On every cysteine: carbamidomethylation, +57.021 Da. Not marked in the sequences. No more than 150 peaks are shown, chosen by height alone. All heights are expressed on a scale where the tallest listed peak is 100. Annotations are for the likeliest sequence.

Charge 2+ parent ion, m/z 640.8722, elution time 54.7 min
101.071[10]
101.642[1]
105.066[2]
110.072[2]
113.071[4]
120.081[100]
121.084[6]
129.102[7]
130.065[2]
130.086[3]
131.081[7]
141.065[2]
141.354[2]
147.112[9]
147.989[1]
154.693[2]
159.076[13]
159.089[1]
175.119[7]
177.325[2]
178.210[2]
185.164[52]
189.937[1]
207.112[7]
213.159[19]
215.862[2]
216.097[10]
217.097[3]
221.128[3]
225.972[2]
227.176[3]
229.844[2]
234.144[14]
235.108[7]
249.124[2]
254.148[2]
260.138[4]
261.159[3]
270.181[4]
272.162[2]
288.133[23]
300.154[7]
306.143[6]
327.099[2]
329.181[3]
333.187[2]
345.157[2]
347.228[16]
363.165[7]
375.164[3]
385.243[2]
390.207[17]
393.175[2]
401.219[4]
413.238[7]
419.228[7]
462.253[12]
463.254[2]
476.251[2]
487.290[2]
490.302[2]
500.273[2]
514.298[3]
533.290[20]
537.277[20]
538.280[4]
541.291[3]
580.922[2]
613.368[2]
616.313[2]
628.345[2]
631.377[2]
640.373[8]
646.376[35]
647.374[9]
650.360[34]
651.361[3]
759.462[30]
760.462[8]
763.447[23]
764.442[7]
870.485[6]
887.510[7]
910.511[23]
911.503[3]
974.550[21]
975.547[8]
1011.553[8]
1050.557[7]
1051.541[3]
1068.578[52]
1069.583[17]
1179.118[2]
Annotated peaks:
120.081  F immonium
121.084  F immonium 13C
131.081  GT-CO internal
141.065  GT-H2O internal
159.076  GT internal
175.119  y1
185.164  a2
213.159  b2
216.097  GSA internal
221.128  TF-CO internal
227.176  LL internal
249.124  TF internal
254.148  LGT-H2O internal
261.159  FL internal
270.181  b3
272.162  LGT internal
288.133  GTF-H2O internal
306.143  GTF internal
333.187  y3
363.165  FGSA internal
390.207  y4
419.228  LGTF internal
537.277  y5
538.280  y5 13C
613.368  b6-H2O
631.377  b6
650.360  y6
651.361  y6 13C
763.447  y7
910.511  y8
1011.553  y9
1068.578  y10
1069.583  y10 13C
Potential peptides: {"VLGTFLLFGSAR": "99%"}
Mods: none
Theoretical neutral mass: 1279.7289 Da
Intensity explained: 58%
Backbone bonds with an ion: 9 of 11
Measured neutral mass: 1279.730 Da

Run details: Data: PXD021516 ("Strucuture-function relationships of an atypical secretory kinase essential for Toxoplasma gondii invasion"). The origin of the sample is Toxoplasma gondii GT1. Protein digestion was performed with trypsin. Analysis was carried out on Q Exactive Plus.